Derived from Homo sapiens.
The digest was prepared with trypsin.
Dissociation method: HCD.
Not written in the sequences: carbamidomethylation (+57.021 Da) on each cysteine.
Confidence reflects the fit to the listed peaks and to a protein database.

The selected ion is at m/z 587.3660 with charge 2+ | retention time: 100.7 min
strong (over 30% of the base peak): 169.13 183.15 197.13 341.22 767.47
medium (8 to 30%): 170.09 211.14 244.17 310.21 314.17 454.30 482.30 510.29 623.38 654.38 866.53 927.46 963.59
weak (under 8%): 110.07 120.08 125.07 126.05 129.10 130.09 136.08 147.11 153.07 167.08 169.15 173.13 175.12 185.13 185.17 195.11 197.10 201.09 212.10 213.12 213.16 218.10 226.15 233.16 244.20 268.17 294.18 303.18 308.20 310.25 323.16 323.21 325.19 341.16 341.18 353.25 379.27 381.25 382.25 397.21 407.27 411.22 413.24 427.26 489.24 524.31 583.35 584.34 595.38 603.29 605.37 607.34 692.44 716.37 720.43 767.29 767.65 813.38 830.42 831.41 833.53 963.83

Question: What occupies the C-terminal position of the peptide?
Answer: The residue is lysine (K).

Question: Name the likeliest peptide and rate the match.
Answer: {"PLPVIAELPPK": "99%"}

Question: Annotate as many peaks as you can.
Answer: y(1)-H2O (129.10), y(1)-NH3 (130.09), y(1) (147.11), PV-CO internal (169.13), a(2) (183.15), IA internal (185.13), VI-CO internal (185.17), PP internal (195.11), PV internal (197.13), AE internal (201.09), b(2) (211.14), VI internal (213.16), y(2)-H2O (226.15), y(2) (244.17), b(3) (308.20), LPV internal (310.21), IAE internal (314.17), y(3)-H2O (323.21), y(3) (341.22), a(4) (379.27), PVIA internal (381.25), b(4) (407.27), AELP internal (411.22), VIAE internal (413.24), IAEL internal (427.26), y(4) (454.30), y(9)^2 (482.30), PVIAE internal (510.29), y(5) (583.35), PVIAEL internal (623.38), y(6) (654.38), b(7) (720.43), y(7) (767.47), y(8) (866.53), y(9) (963.59)

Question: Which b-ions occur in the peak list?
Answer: b2, b3, b4 and b7.

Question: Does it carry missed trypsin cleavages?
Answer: No site was missed.

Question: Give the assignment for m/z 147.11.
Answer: Identity of m/z 147.11: y(1) - the last residue (K), charge 1+.